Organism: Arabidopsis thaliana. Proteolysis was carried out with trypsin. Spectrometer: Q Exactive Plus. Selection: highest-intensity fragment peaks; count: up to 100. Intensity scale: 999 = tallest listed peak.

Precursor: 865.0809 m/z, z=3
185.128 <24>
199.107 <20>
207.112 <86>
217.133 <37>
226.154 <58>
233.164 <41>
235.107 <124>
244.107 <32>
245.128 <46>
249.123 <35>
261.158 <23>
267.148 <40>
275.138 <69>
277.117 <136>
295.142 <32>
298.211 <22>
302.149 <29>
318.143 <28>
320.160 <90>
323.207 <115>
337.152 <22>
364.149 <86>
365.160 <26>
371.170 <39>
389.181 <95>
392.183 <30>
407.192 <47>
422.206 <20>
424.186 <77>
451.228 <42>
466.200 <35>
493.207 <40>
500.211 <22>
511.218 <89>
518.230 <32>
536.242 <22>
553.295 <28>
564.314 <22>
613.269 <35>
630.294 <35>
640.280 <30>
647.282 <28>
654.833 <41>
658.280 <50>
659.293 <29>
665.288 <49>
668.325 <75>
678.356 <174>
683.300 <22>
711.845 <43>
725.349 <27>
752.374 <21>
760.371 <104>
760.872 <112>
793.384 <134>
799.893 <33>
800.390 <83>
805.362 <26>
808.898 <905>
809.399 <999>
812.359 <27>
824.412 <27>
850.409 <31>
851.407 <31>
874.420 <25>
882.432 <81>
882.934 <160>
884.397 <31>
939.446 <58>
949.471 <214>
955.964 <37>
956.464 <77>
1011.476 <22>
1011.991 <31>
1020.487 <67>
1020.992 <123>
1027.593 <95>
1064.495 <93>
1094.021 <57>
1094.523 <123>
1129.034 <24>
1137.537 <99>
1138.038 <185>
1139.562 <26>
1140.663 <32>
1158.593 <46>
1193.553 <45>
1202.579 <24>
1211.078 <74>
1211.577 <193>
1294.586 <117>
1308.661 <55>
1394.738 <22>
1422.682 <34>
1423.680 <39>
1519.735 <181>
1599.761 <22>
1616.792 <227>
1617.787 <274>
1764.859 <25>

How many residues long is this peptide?
The peptide has 22 residues.

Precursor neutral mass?
2592.221 Da, from (m/z − 1.00728) × 3.

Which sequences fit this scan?
* TAFSFEFFPPKTEDGVDNLFER (confidence 0.99)

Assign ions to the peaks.
451.228 (y3+) | 564.314 (y4+) | 678.356 (y5+) | 793.384 (y6+) | 949.471 (y8+) | 1064.495 (y9+) | 1294.586 (y11+) | 1422.682 (y12+) | 711.845 (y12++) | 1519.735 (y13+) | 760.371 (y13++) | 1616.792 (y14+) | 808.898 (y14++) | 882.432 (y15++) | 955.964 (y16++) | 1020.487 (y17++) | 1094.021 (y18++) | 1137.537 (y19++) | 1211.078 (y20++) | 320.160 (b3+) | 407.192 (b4+) | 683.300 (b6+) | 1599.761 (y14-NH3+) | 799.893 (y14-H2O++) | 800.390 (y14-NH3++) | 1011.476 (y17-H2O++) | 1129.034 (y19-NH3++) | 302.149 (b3-H2O+) | 389.181 (b4-H2O+) | 665.288 (b6-H2O+) | 812.359 (b7-H2O+) | 207.112 (internal FS-CO) | 217.133 (internal FP-CO) | 226.154 (internal PK) | 233.164 (internal LF-CO) | 235.107 (internal FS) | 245.128 (internal FP) | 249.123 (internal FE-CO) | 261.158 (internal LF) | 267.148 (internal FF-CO) | 277.117 (internal FE) | 295.142 (internal FF) | 323.207 (internal PPK) | 364.149 (internal SFE) | 424.186 (internal FEF) | 511.218 (internal FSFE) | 553.295 (internal PPKTE) | 668.325 (internal PPKTED) | 760.872 (y13++ M+1) | 809.399 (y14++ M+1) | 882.934 (y15++ M+1) | 956.464 (y16++ M+1) | 1020.992 (y17++ M+1) | 1094.523 (y18++ M+1) | 1138.038 (y19++ M+1) | 1211.577 (y20++ M+1) | 1423.680 (y12+ M+1) | 1617.787 (y14+ M+1)

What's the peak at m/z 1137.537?
mz=1137.537; ion=y19++; description=the last 19 residues (SFEFFPPKTEDGVDNLFER), charge 2+

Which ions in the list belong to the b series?
b3, b4 and b6.